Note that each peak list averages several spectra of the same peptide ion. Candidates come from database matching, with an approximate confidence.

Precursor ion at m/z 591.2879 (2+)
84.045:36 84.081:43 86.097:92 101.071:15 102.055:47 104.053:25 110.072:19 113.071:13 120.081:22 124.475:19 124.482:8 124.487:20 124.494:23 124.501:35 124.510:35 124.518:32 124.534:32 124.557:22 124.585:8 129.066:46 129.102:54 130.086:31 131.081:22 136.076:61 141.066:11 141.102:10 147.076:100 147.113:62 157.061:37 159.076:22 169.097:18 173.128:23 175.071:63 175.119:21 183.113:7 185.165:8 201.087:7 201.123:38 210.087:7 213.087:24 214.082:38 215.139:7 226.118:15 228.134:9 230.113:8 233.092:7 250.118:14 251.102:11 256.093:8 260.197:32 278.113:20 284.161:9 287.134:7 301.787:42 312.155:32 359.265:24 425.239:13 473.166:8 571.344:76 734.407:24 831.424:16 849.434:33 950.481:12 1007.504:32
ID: SSGTS[Formyl]YPDVLK
Certainty: 98%
PTMs: formylation on S5 | Molecular formula: C51H80N12O20 | Calculated mass: 1180.5612 Da | Share of listed intensity explained: 56% | Bonds covered: 8 of 10 | Residues whose order the peaks leave open: P7-D8
Ions assigned: 84.081 immonium K-NH3, 86.097 immonium L/I, 129.102 y1-H2O, 130.086 y1-NH3, 131.081 GT-CO internal, 136.076 immonium Y, 141.066 GT-H2O internal, 147.076 a2, 147.113 y1, 157.061 b2-H2O, 159.076 GT internal, 175.071 b2, 213.087 PD internal, 214.082 b3-H2O, 260.197 y2, 312.155 PDV internal, 359.265 y3, 425.239 PDVL internal, 571.344 y5, 734.407 y6, 831.424 y7-H2O, 849.434 y7, 950.481 y8, 1007.504 y9

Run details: Sampled organism(s): Escherichia coli. Ion dissociation was performed by HCD.